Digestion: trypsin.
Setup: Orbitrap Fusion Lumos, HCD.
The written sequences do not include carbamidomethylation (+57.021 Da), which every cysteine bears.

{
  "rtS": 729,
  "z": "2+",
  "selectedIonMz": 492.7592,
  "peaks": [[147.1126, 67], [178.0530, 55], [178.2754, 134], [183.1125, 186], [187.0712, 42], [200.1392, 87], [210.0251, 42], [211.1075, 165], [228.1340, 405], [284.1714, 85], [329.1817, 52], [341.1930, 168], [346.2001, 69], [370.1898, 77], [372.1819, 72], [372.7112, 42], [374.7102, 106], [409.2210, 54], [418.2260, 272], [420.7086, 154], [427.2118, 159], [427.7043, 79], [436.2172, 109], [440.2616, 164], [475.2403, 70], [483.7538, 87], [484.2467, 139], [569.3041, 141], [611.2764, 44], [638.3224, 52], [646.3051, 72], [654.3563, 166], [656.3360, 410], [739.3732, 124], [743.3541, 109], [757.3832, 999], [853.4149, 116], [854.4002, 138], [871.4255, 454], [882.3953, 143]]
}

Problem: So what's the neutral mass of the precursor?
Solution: It comes to 983.504 Da, via (m/z − 1.00728) × 2.

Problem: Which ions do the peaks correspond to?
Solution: y1 (147.1126); y2 (284.1714); y3 (341.1930); y4 (440.2616); y5 (569.3041); y6 (656.3360); y7 (757.3832); y8 (871.4255); y8^2 (436.2172); b2 (228.1340); b3 (329.1817); y6-H2O (638.3224); y7-H2O (739.3732); y7-H2O^2 (370.1898); y8-H2O (853.4149); y8-NH3 (854.4002); y8-H2O^2 (427.2118); y8-NH3^2 (427.7043); b2-NH3 (211.1075); a2 (200.1392); precursor-H2O^2 (483.7538); precursor-NH3^2 (484.2467)

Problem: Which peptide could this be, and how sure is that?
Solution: {"LNTSEVGHK": "99%"}

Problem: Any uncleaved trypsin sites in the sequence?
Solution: Missed sites: 0.